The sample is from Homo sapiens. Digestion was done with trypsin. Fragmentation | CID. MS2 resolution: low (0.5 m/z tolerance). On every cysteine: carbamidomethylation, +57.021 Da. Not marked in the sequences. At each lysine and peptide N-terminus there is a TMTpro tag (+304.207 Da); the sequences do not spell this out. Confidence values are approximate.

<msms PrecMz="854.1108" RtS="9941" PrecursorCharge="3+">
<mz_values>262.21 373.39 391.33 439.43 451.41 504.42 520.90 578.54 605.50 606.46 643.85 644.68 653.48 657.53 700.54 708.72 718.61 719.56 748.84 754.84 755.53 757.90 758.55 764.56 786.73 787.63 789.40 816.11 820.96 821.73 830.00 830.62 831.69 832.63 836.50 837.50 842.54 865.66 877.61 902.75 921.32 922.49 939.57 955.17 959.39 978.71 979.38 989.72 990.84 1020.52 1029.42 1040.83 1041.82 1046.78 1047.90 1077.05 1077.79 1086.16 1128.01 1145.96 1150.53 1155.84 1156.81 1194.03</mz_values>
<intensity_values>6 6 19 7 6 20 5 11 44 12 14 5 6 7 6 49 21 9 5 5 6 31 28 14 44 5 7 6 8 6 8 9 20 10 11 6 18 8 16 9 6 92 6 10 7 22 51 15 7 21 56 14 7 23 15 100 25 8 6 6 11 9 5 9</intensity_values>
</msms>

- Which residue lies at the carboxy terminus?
  R, that is, arginine.

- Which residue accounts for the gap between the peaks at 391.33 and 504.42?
  The gap is 113.09, which matches leucine or isoleucine (L/I), residue mass 113.08.

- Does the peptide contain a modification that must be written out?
  Modifications to report: none.

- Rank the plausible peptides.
  SGDTVLYDMEVGSALLTLESR
Certainty: 99%
Close rivals: nothing close

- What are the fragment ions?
  * 262.21 = y(2)
* 373.39 = y(3)-H2O
* 391.33 = y(3)
* 504.42 = y(4)
* 578.54 = b(8) 2+
* 605.50 = y(5)
* 606.46 = y(5) 13C
* 700.54 = y(6)-H2O
* 708.72 = b(10) 2+
* 718.61 = y(6)
* 719.56 = y(6) 13C
* 757.90 = b(11) 2+
* 764.56 = b(5)
* 786.73 = b(12) 2+
* 830.00 = b(13) 2+
* 831.69 = y(7)
* 832.63 = y(7) 13C
* 842.54 = y(15) 2+
* 865.66 = b(14) 2+
* 877.61 = b(6)
* 902.75 = y(8)
* 978.71 = b(16) 2+
* 989.72 = y(9)
* 990.84 = y(9) 13C
* 1029.42 = b(17) 2+
* 1040.83 = b(7)
* 1041.82 = b(7) 13C
* 1046.78 = y(10)
* 1047.90 = y(10) 13C
* 1150.53 = b(19) 2+
* 1155.84 = b(8)
* 1156.81 = b(8) 13C
* 1194.03 = b(20) 2+

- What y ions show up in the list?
  y2, y3, y4, y5, y6, y7, y8, y9, y10 and y15.